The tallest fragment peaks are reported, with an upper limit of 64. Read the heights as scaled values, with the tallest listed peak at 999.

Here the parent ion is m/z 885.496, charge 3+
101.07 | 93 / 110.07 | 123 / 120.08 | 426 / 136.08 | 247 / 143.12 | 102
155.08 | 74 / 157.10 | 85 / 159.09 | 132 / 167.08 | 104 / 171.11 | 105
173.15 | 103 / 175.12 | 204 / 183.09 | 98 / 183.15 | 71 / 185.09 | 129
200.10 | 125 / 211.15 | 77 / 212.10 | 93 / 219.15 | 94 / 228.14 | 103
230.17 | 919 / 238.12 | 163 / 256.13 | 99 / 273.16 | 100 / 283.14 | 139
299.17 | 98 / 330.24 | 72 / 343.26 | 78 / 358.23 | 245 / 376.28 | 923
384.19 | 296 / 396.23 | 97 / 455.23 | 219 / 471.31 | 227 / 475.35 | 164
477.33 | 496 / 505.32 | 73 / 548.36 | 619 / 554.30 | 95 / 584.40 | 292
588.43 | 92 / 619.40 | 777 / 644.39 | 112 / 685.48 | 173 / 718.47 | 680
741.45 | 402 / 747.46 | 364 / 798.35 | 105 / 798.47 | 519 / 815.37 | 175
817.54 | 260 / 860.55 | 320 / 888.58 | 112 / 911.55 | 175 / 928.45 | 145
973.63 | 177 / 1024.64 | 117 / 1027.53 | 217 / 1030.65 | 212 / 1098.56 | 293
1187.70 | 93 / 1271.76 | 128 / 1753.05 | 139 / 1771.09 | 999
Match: FVGDNPNAIVAIATPSAQAVVAATK[+229.1629]
Match confidence: high
Mods: a TMT 6/10/11-plex tag on K25
Molecular formula: C116[13C]4H197N30[15N]O36
Intensity explained: 53%
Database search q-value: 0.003
Organism: Cupriavidus necator
Neutral mass: 2653.466 Da
Order taken from the database: F1-A8, I12-T14, P15-Q18
Peak assignments:
101.07 | 93 immonium Q / 110.07 | 123 ? / 120.08 | 426 immonium F / 136.08 | 247 ? / 143.12 | 102 ?
155.08 | 74 ? / 157.10 | 85 ? / 159.09 | 132 ? / 167.08 | 104 ? / 171.11 | 105 ?
173.15 | 103 ? / 175.12 | 204 ? / 183.09 | 98 ? / 183.15 | 71 ? / 185.09 | 129 ?
200.10 | 125 ? / 211.15 | 77 ? / 212.10 | 93 ? / 219.15 | 94 a2 / 228.14 | 103 ?
230.17 | 919 tag ion / 238.12 | 163 PSA-H2O internal / 256.13 | 99 PSA internal / 273.16 | 100 ? / 283.14 | 139 PNA internal
299.17 | 98 NAI internal / 330.24 | 72 ? / 343.26 | 78 ? / 358.23 | 245 ? / 376.28 | 923 y1
384.19 | 296 PSAQ internal / 396.23 | 97 PNAI internal / 455.23 | 219 PSAQA internal / 471.31 | 227 ? / 475.35 | 164 ?
477.33 | 496 y2 / 505.32 | 73 ? / 548.36 | 619 y3 / 554.30 | 95 PSAQAV internal / 584.40 | 292 ?
588.43 | 92 ? / 619.40 | 777 y4 / 644.39 | 112 ? / 685.48 | 173 ? / 718.47 | 680 y5
741.45 | 402 ? / 747.46 | 364 ? / 798.35 | 105 b8-NH3 / 798.47 | 519 ? / 815.37 | 175 b8
817.54 | 260 y6 / 860.55 | 320 ? / 888.58 | 112 y7 / 911.55 | 175 y17-H2O++ / 928.45 | 145 b9
973.63 | 177 ? / 1024.64 | 117 ? / 1027.53 | 217 b10 / 1030.65 | 212 ? / 1098.56 | 293 b11
1187.70 | 93 ? / 1271.76 | 128 y11 / 1753.05 | 139 ? / 1771.09 | 999 ?

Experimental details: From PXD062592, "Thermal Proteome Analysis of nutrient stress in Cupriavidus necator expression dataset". The sample comes from Cupriavidus necator H16. The sample: strain: H16; material: cells. Digestion was done with trypsin. Instrument = Q Exactive. Note that fragments of known charge are reported as if singly charged.